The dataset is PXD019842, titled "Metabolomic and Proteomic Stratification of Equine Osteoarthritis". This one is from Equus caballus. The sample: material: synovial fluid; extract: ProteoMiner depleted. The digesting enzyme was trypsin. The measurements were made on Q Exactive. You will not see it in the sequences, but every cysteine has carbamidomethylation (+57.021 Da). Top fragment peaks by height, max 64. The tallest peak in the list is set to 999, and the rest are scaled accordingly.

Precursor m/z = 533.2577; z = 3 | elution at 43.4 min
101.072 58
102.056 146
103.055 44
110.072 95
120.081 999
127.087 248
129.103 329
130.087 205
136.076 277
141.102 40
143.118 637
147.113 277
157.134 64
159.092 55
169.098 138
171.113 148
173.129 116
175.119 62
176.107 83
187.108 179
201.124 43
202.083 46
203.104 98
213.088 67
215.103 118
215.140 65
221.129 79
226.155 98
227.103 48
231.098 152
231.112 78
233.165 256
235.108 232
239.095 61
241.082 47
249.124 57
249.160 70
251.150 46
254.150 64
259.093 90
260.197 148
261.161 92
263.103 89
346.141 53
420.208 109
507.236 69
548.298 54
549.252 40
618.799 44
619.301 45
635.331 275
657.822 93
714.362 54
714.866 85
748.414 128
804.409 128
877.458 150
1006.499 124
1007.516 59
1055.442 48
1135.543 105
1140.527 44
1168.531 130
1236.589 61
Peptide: VDFTEEEISNMRK
Estimated confidence: firm, 99%
Modifications: none
Error: +3.7 ppm
Share of listed intensity explained: 39%
Bonds covered: 9 of 12
Residues whose order the peaks leave open: V1-D2, N10-R12
Interpreted peaks:
* 147.113 = y1
* 548.298 = y4
* 635.331 = y5
* 748.414 = y6
* 877.458 = y7
* 1006.499 = y8
* 1135.543 = y9
* 1236.589 = y10
* 618.799 = y10++
* 215.103 = b2
* 129.103 = y1-H2O
* 130.087 = y1-NH3
* 187.108 = a2
* 102.056 = Imm-E
* 120.081 = Imm-F
* 619.301 = y10++ M+1